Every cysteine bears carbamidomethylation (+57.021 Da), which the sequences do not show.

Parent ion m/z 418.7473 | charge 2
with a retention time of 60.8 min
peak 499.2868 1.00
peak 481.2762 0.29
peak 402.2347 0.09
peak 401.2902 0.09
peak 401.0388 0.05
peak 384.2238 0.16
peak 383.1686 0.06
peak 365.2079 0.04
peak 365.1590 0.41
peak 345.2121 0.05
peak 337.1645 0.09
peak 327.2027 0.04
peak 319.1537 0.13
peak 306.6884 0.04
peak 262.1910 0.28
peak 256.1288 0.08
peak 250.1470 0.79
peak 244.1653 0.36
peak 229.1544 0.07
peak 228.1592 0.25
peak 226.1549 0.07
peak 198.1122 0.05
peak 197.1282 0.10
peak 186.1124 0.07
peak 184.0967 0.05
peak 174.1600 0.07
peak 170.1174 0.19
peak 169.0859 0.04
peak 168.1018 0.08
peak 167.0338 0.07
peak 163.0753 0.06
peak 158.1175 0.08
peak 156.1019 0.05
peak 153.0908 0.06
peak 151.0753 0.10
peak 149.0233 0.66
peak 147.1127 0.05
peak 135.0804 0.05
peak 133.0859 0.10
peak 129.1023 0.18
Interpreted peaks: y1-H2O at 129.1023, y1 at 147.1127, a2 at 197.1282, y2-H2O at 226.1549, y2 at 244.1653, y5^2 at 250.1470, internal-PGT at 256.1288, y6^2 at 306.6884, y3-H2O at 327.2027, y3 at 345.2121, y4-H2O at 384.2238, y4 at 402.2347, y5-H2O at 481.2762, y5 at 499.2868
Peptide call: (pyro)-QLLPGTPK, 0.99
Modifications: cyclisation to pyroglutamate on the N-terminus
Chemical formula: C39H65N9O11
Precursor error: -0.4 ppm
Intensity explained: 51%
Cleavages seen: 6 of 7
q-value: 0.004
Residues whose order the peaks leave open: Q1-L2

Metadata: Proteins carried in extracellular vesicles of the probiotic Lactiplantibacillus plantarum PCM 2675 were identified by shotgun proteomics. Vesicles were isolated from cells grown on MRS agar, and two biological replicates were analysed; there is no comparison group in this dataset. EVs from cells on MRS agar by differential centrifugation; 20 µg protein in SDS Tris buffer, sonicated, TCA precipitated, Trypsin/Lys-C digested; nanoLC (UltiMate 3000) with Q Exactive HF, data-dependent MS/MS. The sample: organism: Lactiplantibacillus plantarum; strain: PCM 2675; material: extracellular vesicles; medium: MRS agar. Proteins were digested with trypsin. The instrument was Q Exactive HF.